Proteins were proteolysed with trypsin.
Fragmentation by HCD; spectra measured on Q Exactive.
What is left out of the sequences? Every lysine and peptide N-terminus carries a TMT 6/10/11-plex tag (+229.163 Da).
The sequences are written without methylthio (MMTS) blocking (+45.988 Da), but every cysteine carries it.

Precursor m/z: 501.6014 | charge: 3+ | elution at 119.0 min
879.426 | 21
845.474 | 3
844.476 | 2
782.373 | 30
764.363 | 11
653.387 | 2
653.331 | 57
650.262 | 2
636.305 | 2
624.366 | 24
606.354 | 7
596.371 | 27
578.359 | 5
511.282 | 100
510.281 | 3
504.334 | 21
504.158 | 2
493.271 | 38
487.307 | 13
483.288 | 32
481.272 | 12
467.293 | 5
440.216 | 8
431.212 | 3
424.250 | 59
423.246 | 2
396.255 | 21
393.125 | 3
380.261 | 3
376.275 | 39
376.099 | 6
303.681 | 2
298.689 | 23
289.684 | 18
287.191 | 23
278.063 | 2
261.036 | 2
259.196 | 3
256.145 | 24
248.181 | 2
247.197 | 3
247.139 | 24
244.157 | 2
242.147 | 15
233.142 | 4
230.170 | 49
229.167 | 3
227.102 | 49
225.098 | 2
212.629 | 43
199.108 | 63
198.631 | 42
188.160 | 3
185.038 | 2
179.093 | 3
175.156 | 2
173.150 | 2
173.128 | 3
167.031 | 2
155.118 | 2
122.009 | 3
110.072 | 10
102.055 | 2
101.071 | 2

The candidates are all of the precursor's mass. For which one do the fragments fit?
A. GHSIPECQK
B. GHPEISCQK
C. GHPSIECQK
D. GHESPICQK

A, GHSIPECQK. The matched b and y ions number 12 for A, 6 for B, 7 for C and 6 for D.

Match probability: 0.99
Matched peaks:
ion	m/z
imm Q	101.071
imm E	102.055
imm H	110.072
int. PE-28	199.108
b2^2	212.629
int. HS	225.098
int. PE	227.102
tag ion	230.170
y2-17^2	244.157
b3-18^2	247.139
b3^2	256.145
a1	259.196
int. CQ	278.063
b1	287.191
b4-18^2	303.681
int. PEC	376.099
y1	376.275
a2	396.255
b2	424.250
y5-18^2	431.212
y5^2	440.216
a3	483.288
y2-17	487.307
b3-18	493.271
int. PECQ	504.158
y2	504.334
b3	511.282
a4	596.371
b4-18	606.354
b4	624.366
y3-17	636.305
y3	653.331
y4-18	764.363
y4	782.373
y5	879.426